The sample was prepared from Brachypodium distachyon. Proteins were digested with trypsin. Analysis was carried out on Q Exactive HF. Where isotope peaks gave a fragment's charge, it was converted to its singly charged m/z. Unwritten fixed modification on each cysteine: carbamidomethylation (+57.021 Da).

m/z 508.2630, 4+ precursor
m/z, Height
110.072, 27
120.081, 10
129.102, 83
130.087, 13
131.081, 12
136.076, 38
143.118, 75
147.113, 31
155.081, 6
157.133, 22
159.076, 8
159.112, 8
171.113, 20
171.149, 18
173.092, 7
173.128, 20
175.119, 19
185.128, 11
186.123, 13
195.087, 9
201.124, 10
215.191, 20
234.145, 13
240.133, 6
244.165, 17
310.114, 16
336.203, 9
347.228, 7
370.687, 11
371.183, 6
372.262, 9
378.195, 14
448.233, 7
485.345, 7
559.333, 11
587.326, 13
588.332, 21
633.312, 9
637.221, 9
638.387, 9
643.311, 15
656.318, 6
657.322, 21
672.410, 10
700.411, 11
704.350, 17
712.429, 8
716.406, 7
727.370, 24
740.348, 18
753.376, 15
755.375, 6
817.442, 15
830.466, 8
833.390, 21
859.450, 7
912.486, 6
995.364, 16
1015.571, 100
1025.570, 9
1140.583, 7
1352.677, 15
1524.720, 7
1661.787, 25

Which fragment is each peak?
mz,ion
110.072,immonium H
129.102,y1-H2O
130.087,y1-NH3
143.118,a2
147.113,y1
171.113,b2
234.145,y2
310.114,internal HGD
336.203,internal VVH
347.228,y3
448.233,y9-NH3^2
727.370,y7
833.390,b17-H2O^2
912.486,y9
1025.570,y10
1140.583,y11
1352.677,y13
1524.720,y15
1661.787,y16

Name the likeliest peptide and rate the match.
AVVVHGDPDDLGKGGHELSK
Conf.: almost certain

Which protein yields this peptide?
Superoxide dismutase [Cu-Zn] (LOC100840092, I1GRB8), residues 115 to 134.

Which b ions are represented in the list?
b2.